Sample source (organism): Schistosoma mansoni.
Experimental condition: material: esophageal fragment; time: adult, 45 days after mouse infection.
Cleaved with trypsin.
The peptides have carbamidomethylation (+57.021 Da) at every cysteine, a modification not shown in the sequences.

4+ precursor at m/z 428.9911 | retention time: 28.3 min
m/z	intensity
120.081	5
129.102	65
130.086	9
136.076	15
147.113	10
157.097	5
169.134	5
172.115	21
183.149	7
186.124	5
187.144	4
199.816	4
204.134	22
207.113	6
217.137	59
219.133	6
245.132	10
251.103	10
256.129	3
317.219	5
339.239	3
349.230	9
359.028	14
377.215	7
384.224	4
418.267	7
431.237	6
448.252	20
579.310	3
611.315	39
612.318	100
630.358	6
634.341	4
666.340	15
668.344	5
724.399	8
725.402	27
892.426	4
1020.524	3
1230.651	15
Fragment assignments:
y_1 +K 147.113
y_2 +G 204.134
y_3 +I 317.219
y_4 +T 418.267
y_6 +SE 634.341
y_8 +EE 892.426
y_9 +K 1020.524
y_11 +PI 1230.651
y_1-H2O 129.102
y_1-NH3 130.086
y_2-H2O 186.124
a_2 169.134
Peptide matches:
#1 VPSAKPIKEESETIGK [0.90]
Modifications: none
Molecular formula: C75H129N19O26
Calculated mass: 1711.9356 Da
From protein: Erythrocyte membrane protein, putative (A0A5K4F7L8)
Taxon: Schistosoma mansoni
Measured neutral mass: 1711.935 Da
Stretches of unproven order: V1-K5, P6-I7, S11-E12